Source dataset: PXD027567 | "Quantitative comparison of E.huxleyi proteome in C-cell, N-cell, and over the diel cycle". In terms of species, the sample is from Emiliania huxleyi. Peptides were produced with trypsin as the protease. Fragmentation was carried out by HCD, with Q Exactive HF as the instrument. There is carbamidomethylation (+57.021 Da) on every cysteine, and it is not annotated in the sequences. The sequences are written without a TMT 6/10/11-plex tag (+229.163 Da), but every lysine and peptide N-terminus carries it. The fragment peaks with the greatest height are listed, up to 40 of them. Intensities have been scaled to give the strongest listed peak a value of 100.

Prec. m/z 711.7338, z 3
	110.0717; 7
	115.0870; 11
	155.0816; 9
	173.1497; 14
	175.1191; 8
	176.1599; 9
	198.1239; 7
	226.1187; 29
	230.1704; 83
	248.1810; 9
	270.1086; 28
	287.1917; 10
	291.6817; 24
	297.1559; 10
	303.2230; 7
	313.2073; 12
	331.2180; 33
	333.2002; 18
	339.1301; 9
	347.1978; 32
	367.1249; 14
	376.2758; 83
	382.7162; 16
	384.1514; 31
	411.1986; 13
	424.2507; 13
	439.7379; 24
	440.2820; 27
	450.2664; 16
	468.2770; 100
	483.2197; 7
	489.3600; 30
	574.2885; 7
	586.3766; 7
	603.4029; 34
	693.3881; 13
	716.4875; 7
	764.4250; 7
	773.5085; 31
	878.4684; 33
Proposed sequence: THPQANPGDNVGLNIK (confident, 99%)
Elemental formula: C87[13C]8H155N25[15N]2O28 | Calculated monoisotopic mass: 2132.1744 Da | Backbone bonds with an ion: 11 of 15 | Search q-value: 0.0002
Identified fragments:
	110.0717; 7 [H immonium]
	115.0870; 11 [?]
	155.0816; 9 [int. PG]
	173.1497; 14 [?]
	175.1191; 8 [?]
	176.1599; 9 [?]
	198.1239; 7 [int. PQ-CO]
	226.1187; 29 [int. PQ]
	230.1704; 83 [tag ion]
	248.1810; 9 [?]
	270.1086; 28 [int. PGD]
	287.1917; 10 [?]
	291.6817; 24 [?]
	297.1559; 10 [int. PQA]
	303.2230; 7 [a1]
	313.2073; 12 [?]
	331.2180; 33 [b1]
	333.2002; 18 [?]
	339.1301; 9 [?]
	347.1978; 32 [b4++]
	367.1249; 14 [?]
	376.2758; 83 [y1]
	382.7162; 16 [b5++]
	384.1514; 31 [int. NPGD]
	411.1986; 13 [int. PQAN]
	424.2507; 13 [?]
	439.7379; 24 [b6++]
	440.2820; 27 [a2]
	450.2664; 16 [b2-H2O]
	468.2770; 100 [b2]
	483.2197; 7 [int. PGDNV]
	489.3600; 30 [y2]
	574.2885; 7 [b9++]
	586.3766; 7 [y3-NH3]
	603.4029; 34 [y3]
	693.3881; 13 [b4]
	716.4875; 7 [y4]
	764.4250; 7 [b5]
	773.5085; 31 [y5]
	878.4684; 33 [b6]